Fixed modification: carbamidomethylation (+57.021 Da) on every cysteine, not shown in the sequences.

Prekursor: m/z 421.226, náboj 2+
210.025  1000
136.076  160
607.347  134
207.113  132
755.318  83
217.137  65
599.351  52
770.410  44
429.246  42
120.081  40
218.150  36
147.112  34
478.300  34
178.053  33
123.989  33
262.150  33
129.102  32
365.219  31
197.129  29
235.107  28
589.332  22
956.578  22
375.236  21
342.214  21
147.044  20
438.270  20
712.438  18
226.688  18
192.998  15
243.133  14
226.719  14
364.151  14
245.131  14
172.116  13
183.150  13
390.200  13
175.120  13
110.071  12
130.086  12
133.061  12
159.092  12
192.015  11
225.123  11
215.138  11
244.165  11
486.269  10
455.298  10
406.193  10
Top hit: AYELFAK
Confidence: very strong, 99%
Competing matches: nothing close
Modifications: none | Molecular formula: C41H60N8O11 | Theoretical neutral mass: 840.4382 Da | Explained intensity: 31% | Bonds covered: 6 of 6 | Species: Homo sapiens | Cleavage: one end was not made by the enzyme
Assigned peaks:
* 147.112 = y1
* 218.150 = y2
* 365.219 = y3
* 478.300 = y4
* 607.347 = y5
* 770.410 = y6
* 235.107 = b2
* 364.151 = b3
* 129.102 = y1-H2O
* 130.086 = y1-NH3
* 589.332 = y5-H2O
* 207.113 = a2
* 390.200 = internal-ELF
* 120.081 = imm. F
* 136.076 = imm. Y

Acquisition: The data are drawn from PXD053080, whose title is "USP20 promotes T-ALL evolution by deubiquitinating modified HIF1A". Source species: Homo sapiens. The sample: material: cell lysate immunoprecipitate; genotype: USP20-Flag overexpression; treatment: control IgG pull-down. Proteins were subjected to digestion with trypsin. Spectra were acquired on Orbitrap Exploris 480. The peak lists were processed by MaxQuant, which moves fragments of known charge to their 1+ m/z.